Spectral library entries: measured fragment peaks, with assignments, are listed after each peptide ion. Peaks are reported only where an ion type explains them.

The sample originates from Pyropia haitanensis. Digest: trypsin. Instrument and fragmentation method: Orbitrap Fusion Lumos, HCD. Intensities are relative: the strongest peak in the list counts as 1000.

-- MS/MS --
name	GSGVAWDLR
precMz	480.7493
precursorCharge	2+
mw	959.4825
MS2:
660.349 <1000> [y_5] / 288.204 <516> [y_2] / 589.313 <333> [y_4] / 816.452 <214> [y_7] /
184.071 <203> [b_3-H2O] / 175.119 <182> [y_1] / 403.226 <94> [y_3]
Certainty: almost certain

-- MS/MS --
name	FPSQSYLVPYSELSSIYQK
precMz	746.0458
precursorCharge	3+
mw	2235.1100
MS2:
922.473 <1000> [b_8] / 725.388 <899> [y_6] / 1054.545 <892> [y_9] / 233.129 <762> [internal PY-CO] /
823.403 <660> [b_7] / 1314.667 <522> [y_11] / 838.471 <490> [y_7] / 438.238 <477> [y_3] /
638.354 <401> [y_5] / 1217.602 <388> [y_10] / 261.125 <323> [internal PY] / 313.152 <305> [internal PSQ] /
967.505 <299> [y_8] / 710.323 <292> [b_6] / 348.158 <249> [internal PYS] / 795.408 <245> [a_7] /
657.841 <241> [y_11++] / 275.172 <217> [y_2] / 904.462 <206> [b_8-H2O] / 258.146 <192> [y_2-NH3] /
292.130 <190> [internal YQ]
Certainty: almost certain